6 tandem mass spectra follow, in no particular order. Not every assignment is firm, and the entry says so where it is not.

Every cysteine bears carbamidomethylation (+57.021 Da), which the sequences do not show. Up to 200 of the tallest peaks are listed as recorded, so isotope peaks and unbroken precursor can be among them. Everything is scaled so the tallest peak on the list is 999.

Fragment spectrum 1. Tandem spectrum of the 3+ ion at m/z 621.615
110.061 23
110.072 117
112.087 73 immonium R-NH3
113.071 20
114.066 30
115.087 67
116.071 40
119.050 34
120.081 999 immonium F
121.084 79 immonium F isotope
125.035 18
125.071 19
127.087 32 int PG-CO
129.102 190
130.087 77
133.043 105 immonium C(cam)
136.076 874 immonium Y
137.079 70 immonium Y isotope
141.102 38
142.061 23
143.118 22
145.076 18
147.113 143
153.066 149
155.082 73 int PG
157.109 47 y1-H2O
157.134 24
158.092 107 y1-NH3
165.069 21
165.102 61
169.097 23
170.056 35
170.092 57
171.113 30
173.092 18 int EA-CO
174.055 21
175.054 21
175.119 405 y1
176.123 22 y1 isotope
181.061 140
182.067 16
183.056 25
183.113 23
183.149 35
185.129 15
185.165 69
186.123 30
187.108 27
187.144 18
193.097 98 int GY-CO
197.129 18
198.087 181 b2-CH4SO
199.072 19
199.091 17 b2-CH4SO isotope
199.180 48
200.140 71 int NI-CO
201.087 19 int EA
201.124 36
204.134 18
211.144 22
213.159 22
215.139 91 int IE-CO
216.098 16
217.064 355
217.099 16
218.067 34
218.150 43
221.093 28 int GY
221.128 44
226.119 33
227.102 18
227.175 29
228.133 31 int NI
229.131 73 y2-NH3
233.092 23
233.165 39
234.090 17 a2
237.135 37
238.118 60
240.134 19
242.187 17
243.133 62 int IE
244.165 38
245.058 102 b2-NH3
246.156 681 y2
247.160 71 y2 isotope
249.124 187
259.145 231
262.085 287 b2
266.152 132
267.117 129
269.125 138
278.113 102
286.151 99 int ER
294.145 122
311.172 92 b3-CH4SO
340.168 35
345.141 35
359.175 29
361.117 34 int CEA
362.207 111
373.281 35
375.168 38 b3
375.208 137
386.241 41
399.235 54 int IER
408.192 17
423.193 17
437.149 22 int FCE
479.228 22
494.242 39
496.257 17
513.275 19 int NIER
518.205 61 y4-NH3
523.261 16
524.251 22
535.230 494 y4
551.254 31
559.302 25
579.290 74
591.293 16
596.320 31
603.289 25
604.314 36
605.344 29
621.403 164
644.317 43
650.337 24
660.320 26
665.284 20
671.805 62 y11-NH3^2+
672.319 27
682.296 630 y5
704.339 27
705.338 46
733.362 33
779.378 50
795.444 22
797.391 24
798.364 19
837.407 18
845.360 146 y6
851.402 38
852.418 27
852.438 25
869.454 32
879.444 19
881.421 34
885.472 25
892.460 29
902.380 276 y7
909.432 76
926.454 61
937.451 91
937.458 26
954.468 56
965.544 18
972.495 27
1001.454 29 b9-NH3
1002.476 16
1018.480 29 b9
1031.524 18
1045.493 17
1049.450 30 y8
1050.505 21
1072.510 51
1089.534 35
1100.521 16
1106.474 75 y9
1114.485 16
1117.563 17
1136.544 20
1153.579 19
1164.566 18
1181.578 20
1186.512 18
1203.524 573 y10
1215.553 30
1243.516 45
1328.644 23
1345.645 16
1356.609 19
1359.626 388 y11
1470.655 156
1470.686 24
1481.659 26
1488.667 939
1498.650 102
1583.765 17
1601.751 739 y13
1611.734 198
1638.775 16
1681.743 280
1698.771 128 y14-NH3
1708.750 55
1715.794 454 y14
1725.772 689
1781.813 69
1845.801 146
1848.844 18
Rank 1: M[Oxidation]NIERPGFGYFCEAR, very strong
Calculated mass: 1861.8240 Da; Organism: Spodoptera frugiperda

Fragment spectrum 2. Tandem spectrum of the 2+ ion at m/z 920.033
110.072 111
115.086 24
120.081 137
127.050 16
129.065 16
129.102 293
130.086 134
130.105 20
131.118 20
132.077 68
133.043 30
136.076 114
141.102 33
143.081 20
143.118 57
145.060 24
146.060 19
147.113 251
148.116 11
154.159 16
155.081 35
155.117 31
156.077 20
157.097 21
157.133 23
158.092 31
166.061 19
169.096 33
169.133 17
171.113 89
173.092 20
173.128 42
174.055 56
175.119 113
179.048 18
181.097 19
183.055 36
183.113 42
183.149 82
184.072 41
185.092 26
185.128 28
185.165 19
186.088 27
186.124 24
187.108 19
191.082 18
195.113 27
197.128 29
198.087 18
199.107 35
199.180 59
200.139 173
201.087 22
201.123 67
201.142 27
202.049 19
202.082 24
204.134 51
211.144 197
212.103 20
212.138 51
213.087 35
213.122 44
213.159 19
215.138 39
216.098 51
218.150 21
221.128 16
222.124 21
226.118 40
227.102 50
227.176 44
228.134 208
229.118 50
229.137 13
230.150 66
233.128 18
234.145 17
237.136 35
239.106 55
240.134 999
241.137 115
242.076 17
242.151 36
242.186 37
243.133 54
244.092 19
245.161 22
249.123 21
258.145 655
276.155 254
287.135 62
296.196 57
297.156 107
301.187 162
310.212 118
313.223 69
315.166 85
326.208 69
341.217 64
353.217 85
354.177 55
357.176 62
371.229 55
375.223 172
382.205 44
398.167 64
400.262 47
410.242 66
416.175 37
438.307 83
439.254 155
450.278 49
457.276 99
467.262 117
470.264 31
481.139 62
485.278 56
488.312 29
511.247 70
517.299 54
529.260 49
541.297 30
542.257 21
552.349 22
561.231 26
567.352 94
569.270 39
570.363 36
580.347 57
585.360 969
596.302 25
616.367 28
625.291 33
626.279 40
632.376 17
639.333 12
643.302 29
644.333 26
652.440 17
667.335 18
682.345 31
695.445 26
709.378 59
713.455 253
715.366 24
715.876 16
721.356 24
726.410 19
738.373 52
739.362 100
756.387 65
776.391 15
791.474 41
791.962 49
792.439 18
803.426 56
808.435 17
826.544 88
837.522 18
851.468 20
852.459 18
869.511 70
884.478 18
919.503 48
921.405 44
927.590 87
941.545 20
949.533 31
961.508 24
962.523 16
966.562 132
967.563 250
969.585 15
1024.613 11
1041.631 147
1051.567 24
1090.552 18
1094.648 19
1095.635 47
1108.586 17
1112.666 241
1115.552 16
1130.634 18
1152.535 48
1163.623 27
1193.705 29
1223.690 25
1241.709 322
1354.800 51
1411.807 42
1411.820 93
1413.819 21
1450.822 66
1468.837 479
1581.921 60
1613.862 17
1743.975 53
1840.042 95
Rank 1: not identified

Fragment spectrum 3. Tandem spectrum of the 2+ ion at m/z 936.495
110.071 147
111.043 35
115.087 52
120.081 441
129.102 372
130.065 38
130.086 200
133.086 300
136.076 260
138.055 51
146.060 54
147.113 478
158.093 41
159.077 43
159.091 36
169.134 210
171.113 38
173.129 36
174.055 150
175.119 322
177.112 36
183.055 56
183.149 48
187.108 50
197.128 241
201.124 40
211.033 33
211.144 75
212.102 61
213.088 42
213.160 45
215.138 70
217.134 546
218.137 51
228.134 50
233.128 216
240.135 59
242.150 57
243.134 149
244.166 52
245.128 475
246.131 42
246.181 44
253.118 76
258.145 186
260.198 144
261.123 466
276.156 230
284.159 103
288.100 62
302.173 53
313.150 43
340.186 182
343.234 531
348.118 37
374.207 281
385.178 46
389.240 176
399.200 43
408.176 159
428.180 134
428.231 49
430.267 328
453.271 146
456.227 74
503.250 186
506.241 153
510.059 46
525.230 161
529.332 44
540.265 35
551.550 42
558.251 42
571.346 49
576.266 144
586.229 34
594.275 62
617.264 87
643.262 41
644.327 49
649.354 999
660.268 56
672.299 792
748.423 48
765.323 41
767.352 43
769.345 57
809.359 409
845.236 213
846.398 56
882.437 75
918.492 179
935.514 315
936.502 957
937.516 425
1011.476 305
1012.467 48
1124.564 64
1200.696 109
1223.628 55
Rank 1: unknown

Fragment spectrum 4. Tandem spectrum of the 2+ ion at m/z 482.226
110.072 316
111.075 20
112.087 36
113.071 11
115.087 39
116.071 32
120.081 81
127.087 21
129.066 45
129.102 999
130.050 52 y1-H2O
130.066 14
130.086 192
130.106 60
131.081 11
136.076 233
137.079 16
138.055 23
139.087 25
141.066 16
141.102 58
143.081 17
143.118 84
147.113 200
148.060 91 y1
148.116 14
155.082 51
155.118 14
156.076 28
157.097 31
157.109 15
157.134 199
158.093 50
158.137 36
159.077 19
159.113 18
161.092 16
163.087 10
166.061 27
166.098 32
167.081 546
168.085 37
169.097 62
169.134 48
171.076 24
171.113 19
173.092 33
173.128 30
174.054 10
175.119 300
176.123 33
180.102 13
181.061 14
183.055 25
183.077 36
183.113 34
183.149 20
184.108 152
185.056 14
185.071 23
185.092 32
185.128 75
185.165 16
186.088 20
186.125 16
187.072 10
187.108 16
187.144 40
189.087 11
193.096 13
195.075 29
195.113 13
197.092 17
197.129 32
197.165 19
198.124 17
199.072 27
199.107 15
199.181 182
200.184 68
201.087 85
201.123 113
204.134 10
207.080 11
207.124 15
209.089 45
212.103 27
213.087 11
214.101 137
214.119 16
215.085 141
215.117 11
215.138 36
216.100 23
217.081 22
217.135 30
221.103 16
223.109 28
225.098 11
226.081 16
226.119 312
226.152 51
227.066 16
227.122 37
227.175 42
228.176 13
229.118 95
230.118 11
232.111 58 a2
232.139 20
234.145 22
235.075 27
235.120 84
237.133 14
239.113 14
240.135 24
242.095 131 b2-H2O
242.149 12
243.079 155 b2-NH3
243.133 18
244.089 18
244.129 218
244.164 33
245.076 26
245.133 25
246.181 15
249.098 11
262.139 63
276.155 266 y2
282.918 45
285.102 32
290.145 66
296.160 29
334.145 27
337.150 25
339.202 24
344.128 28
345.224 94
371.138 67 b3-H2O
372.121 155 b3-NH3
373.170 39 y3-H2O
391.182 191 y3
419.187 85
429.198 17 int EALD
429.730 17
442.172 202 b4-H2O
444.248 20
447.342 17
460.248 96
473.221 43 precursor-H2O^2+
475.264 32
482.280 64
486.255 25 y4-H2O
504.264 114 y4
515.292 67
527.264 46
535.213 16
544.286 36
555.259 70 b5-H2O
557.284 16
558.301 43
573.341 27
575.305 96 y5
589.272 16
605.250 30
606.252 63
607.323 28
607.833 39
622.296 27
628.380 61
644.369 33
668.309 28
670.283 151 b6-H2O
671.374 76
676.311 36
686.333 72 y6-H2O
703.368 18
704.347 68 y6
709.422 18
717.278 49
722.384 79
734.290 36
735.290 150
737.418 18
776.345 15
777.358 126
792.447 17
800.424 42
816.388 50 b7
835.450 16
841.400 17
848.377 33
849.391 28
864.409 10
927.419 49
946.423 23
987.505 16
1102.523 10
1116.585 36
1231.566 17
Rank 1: QMEALDKE, very strong
Calculated mass: 962.4379 Da

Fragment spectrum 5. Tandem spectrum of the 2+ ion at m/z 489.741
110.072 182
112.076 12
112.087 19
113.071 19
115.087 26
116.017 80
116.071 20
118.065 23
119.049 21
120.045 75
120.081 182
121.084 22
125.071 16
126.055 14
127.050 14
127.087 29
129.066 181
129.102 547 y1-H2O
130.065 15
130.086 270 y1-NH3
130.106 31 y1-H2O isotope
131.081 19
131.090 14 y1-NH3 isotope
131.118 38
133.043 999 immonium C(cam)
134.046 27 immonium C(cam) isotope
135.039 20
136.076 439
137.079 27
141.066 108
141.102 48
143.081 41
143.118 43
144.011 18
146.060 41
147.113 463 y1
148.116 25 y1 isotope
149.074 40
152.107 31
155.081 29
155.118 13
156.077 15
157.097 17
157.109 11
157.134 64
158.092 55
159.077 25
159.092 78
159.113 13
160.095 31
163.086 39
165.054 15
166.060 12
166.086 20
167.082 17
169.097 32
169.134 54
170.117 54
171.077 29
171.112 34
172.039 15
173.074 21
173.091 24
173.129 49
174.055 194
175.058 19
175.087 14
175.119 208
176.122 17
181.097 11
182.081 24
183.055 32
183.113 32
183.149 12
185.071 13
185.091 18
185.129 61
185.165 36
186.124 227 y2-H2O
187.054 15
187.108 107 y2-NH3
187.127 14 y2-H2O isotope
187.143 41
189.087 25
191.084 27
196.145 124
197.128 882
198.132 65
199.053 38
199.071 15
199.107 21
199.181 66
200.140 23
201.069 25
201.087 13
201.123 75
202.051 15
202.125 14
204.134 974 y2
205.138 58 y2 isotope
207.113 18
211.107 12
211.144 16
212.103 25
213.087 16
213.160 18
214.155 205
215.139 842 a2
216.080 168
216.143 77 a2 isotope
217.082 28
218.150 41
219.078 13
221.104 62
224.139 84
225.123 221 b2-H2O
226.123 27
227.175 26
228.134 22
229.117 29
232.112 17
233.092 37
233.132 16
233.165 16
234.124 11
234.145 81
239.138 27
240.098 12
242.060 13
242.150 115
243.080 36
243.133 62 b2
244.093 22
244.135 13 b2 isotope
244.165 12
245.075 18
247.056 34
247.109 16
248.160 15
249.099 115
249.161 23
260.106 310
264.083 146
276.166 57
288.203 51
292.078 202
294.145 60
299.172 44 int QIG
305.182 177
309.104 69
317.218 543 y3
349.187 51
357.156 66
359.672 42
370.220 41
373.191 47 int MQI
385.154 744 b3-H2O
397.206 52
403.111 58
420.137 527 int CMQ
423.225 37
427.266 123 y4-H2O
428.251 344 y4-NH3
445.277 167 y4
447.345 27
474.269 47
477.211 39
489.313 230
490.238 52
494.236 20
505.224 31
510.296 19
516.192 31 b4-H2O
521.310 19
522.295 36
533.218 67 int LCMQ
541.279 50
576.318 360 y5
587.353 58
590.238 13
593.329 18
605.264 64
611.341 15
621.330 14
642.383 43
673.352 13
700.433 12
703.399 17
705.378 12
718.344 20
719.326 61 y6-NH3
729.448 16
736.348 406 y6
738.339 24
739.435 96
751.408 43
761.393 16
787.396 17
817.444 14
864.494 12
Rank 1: ELCMQIGK, very strong
Calculated mass: 977.4674 Da

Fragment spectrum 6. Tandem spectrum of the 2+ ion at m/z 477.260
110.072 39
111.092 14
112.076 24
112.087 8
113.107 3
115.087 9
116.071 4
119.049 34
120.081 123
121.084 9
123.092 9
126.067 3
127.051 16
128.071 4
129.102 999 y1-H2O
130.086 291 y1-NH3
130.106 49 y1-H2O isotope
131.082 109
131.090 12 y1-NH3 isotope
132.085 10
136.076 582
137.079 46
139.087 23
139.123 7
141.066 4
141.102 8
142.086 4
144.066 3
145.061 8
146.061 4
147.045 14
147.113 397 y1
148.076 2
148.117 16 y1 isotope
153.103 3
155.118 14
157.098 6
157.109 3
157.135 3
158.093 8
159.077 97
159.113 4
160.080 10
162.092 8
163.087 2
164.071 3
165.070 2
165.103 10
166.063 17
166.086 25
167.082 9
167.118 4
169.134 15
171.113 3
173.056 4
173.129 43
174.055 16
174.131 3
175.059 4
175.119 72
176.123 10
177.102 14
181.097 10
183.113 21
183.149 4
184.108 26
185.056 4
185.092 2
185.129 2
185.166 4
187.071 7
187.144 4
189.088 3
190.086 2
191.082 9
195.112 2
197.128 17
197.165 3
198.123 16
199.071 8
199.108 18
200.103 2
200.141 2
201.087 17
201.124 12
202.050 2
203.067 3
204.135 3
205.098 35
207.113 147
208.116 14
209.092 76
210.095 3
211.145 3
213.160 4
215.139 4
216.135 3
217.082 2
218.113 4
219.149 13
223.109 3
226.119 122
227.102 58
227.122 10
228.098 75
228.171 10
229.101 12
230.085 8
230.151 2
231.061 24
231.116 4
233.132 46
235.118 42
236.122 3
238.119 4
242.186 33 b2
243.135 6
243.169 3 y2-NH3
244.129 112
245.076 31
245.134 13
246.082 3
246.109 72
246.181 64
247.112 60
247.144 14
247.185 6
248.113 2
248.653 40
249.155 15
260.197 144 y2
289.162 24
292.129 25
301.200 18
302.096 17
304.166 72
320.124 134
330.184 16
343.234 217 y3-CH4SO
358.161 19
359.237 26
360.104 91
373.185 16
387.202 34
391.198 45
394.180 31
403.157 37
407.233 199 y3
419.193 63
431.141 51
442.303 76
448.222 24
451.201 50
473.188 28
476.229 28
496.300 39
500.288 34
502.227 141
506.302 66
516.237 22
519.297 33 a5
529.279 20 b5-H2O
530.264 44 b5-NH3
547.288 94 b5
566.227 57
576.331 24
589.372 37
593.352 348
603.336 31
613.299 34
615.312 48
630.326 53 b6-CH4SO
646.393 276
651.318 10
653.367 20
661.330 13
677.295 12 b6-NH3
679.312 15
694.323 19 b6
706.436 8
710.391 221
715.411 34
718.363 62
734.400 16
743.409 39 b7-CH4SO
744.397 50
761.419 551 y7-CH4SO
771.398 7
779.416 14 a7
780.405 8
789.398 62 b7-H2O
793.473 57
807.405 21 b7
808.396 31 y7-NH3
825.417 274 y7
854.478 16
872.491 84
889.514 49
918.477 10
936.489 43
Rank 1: KLGM[Oxidation]TM[Oxidation]LK, weak

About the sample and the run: The study's record names Spodoptera frugiperda and Trichoplusia ni. Proteolytic enzyme: trypsin. Note that fragments of known charge are reported as if singly charged.